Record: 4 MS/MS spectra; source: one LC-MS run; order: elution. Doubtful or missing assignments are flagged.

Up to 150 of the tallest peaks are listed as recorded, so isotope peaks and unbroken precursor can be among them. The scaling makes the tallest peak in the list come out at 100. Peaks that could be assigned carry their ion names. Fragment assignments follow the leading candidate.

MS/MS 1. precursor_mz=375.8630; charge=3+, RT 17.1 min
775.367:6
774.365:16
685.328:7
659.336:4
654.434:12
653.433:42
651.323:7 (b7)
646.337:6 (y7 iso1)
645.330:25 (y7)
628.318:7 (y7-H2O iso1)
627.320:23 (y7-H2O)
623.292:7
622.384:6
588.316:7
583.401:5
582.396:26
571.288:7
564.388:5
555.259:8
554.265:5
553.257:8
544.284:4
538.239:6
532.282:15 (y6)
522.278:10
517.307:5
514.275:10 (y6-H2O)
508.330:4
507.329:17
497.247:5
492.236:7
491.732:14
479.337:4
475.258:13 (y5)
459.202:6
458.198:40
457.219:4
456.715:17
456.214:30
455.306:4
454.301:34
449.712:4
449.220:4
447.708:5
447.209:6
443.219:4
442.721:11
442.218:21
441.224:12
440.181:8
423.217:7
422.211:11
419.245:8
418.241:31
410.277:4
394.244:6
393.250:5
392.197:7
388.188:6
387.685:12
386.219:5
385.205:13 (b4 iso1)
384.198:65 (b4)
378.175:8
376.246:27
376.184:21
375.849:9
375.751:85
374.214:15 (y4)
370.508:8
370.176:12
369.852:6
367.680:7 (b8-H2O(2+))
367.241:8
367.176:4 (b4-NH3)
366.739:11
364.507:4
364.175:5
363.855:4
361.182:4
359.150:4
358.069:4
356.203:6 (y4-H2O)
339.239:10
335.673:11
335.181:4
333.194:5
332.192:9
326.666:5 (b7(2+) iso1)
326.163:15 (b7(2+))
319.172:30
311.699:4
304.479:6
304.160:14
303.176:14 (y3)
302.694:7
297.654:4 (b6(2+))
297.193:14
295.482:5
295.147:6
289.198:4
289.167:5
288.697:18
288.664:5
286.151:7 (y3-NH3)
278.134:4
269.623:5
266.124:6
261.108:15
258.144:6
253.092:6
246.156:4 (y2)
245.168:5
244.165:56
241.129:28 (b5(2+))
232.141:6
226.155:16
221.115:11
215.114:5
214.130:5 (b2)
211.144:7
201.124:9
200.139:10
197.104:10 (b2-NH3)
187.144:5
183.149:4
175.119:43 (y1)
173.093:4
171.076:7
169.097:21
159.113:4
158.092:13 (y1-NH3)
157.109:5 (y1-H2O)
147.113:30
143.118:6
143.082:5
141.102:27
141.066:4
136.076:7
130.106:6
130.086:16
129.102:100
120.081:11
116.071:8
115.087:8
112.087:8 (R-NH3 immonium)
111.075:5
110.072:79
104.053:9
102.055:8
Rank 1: GRP(ox)GPP(ox)GTAGAR, moderate, 75%; else none of these, very low, 25%

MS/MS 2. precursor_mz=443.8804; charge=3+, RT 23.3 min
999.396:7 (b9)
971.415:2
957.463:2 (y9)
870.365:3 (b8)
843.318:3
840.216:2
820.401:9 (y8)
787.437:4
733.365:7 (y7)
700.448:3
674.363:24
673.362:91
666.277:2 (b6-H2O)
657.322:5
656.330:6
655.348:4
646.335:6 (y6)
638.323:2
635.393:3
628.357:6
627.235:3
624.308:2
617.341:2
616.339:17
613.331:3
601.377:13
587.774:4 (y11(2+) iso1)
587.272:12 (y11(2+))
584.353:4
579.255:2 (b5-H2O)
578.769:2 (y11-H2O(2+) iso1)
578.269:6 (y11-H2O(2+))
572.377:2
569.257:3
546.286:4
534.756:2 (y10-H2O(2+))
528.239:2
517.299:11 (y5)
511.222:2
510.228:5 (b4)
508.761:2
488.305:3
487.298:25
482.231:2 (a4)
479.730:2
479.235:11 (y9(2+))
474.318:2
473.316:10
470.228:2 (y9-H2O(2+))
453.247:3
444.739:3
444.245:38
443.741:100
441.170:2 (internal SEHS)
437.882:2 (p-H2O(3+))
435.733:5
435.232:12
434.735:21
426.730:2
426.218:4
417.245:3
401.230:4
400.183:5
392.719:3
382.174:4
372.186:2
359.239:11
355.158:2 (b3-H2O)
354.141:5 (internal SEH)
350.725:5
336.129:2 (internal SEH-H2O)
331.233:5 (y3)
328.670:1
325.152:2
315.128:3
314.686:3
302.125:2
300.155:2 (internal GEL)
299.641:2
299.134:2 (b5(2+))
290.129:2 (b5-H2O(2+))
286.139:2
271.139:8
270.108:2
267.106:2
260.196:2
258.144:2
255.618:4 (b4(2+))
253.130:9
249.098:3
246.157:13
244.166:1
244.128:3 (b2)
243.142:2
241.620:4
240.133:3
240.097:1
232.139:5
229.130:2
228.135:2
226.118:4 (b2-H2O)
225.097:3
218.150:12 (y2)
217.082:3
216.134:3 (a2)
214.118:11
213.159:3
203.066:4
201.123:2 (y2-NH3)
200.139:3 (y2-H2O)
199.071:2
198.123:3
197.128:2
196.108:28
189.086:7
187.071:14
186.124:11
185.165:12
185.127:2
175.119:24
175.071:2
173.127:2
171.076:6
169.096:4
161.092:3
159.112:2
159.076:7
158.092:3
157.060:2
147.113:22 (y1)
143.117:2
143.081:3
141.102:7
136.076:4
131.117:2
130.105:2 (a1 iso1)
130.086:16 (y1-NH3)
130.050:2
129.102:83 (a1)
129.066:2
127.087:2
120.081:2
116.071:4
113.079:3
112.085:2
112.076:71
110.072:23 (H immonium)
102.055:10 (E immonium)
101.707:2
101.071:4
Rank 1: (fo)-KSEHSSEGELAK, low, 45%; else K(fo)SEHSSEGELAK, low, 40%
Taxon: Mus musculus

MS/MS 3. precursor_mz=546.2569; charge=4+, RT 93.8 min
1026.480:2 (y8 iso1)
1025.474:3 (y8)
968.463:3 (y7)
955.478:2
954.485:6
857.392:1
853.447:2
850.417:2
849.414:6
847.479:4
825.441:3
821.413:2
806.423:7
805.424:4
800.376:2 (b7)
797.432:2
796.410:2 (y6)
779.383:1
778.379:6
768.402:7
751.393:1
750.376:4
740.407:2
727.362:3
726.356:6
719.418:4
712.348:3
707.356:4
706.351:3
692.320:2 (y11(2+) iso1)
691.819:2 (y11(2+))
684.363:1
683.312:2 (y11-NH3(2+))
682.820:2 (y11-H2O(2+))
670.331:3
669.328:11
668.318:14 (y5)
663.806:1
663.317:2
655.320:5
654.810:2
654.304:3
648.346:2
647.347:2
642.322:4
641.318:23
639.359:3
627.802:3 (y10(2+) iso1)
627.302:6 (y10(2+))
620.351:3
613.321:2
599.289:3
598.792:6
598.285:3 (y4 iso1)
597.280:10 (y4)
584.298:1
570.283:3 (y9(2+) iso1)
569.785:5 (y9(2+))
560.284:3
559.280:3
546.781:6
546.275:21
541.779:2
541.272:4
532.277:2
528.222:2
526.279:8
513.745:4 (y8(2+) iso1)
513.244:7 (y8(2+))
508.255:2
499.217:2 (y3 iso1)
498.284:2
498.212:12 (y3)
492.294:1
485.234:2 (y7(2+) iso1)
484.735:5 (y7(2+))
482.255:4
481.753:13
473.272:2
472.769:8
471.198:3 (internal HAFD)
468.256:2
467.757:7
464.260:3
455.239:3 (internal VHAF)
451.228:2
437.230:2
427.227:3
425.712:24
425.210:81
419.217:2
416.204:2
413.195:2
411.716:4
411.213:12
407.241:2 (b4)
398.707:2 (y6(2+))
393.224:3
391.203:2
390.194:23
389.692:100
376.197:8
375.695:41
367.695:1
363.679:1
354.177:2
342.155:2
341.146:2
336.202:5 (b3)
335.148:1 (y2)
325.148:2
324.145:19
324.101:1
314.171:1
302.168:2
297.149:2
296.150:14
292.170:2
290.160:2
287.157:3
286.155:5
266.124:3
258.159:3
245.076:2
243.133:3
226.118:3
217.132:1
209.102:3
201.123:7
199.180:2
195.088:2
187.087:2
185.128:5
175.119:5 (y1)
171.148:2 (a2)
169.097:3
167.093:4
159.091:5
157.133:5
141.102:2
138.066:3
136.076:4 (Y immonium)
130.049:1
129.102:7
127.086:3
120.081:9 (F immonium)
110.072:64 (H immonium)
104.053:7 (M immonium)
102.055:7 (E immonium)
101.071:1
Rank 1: VVHAFDMEDLGD(cam)KAVYC(cam)R, very low, 30%; else VVHAFDMEDLGDK(cam)AVYC(cam)R, very low, 20%; else VVH(cam)AFDMEDLGDKAVYC(cam)R, very low, 10%; else (cam)-VVHAFDMEDLGDKAVYC(cam)R, very low, 5%; else none of these, very low, 35%

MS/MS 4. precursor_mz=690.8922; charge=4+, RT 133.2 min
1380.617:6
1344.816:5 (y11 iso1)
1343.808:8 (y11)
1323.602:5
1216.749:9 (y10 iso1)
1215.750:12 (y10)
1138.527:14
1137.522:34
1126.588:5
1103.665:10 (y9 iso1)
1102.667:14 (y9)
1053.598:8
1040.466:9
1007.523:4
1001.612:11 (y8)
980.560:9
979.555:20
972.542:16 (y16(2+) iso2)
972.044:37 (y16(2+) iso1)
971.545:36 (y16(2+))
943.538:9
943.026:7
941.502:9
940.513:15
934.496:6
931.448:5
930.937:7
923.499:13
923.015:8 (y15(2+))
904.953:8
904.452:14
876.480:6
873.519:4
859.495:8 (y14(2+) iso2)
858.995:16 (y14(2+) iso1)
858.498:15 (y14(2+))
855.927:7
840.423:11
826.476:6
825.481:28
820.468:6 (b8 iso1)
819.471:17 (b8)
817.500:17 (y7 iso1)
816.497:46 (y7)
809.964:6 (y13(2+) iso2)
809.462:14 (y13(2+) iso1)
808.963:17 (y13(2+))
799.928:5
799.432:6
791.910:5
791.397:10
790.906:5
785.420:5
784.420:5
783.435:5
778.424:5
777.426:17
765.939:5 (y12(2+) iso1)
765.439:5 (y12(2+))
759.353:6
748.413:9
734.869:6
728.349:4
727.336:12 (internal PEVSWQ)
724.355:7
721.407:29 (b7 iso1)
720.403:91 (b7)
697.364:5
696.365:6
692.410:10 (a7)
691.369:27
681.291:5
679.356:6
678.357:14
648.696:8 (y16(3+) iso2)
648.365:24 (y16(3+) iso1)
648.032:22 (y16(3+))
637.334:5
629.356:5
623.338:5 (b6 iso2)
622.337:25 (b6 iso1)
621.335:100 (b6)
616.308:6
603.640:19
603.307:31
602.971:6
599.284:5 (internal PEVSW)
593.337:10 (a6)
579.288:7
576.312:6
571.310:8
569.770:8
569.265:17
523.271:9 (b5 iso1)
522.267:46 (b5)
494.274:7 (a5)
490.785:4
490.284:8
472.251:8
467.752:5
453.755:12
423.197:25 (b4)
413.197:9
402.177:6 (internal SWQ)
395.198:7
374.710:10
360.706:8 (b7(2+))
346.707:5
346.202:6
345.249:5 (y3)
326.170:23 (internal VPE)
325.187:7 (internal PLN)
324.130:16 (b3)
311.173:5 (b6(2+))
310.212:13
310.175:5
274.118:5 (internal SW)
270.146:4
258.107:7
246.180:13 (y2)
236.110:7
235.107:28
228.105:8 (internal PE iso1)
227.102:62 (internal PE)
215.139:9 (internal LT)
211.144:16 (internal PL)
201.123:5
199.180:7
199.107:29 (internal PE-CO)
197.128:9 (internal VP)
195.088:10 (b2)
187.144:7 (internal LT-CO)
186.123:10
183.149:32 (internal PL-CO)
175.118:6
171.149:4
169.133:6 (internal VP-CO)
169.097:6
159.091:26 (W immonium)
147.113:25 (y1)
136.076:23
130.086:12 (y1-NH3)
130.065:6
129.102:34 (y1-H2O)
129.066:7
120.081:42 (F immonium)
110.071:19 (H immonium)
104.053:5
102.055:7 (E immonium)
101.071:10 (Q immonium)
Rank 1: GHEVVVVVPEVSWQLTK(cam)PLNFVVK, high, 90%
Modifications: carbamidomethylation on K17
Precursor mass error: +0.8 ppm
Taxon: Mus musculus

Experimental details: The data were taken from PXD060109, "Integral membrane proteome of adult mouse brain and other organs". The sample comes from Mus musculus. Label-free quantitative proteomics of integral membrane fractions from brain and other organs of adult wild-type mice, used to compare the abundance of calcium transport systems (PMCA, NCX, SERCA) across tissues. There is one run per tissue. Peptides were produced with trypsin as the protease.